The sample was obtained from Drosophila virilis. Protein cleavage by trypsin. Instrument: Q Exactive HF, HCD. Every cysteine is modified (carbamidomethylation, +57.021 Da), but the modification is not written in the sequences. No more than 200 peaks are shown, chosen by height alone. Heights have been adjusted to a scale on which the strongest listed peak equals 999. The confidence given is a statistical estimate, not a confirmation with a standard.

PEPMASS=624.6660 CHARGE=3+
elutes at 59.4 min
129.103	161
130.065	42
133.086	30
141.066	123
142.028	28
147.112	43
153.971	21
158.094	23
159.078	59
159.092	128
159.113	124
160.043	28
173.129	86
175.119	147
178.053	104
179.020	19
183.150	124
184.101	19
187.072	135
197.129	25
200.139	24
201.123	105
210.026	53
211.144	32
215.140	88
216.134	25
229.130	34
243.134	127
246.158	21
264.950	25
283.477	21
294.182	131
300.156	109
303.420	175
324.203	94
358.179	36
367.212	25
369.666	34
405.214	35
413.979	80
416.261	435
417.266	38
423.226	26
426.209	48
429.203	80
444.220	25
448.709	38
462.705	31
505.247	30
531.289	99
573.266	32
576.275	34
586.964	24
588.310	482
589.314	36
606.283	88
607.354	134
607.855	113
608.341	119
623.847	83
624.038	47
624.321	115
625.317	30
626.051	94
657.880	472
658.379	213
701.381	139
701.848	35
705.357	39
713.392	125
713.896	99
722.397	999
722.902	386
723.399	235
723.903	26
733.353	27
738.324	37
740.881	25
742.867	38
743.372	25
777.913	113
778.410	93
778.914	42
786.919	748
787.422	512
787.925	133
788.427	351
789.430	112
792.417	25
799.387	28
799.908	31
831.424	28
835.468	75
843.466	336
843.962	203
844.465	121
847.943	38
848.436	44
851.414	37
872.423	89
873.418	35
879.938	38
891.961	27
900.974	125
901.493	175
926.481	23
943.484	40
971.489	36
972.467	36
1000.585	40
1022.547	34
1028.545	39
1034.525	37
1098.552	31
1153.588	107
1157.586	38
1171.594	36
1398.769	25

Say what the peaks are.
158.09,y1-NH3+
159.08,a2+
173.13,LS-CO internal
175.12,y1+
187.07,b2+
201.12,LS internal
215.14,LE-CO internal
229.13,y2-NH3+
243.13,LE internal
246.16,y2+
300.16,b3+
416.26,y4+
417.27,y4+ M+1
429.20,b4+
444.22,ETGR internal
531.29,y5+
588.31,y6+
589.31,y6+ M+1
607.35,y12++
607.86,y12++ M+1
657.88,y13++
658.38,y13++ M+1
701.38,y7+
713.39,y14-H2O++
713.90,y14-H2O++ M+1
722.40,y14++
722.90,y14++ M+1
723.40,y14++ M+2
723.90,y14++ M+3
777.91,y15-H2O++
778.41,y15-H2O++ M+1
778.91,y15-H2O++ M+2
786.92,y15++
787.42,y15++ M+1
787.93,y15++ M+2
843.47,y16++
843.96,y16++ M+1
844.47,y16++ M+2
872.42,b8+
891.96,y17-H2O++
900.97,y17++
943.48,a9+
971.49,b9+
1000.59,y10+
1153.59,b11-H2O+
1171.59,b11+

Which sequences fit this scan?
ADLEETGRVLSIGDGIAR 0.99

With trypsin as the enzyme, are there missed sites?
1; cleavage was missed after R8.

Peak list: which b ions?
b2, b3, b4, b8, b9 and b11.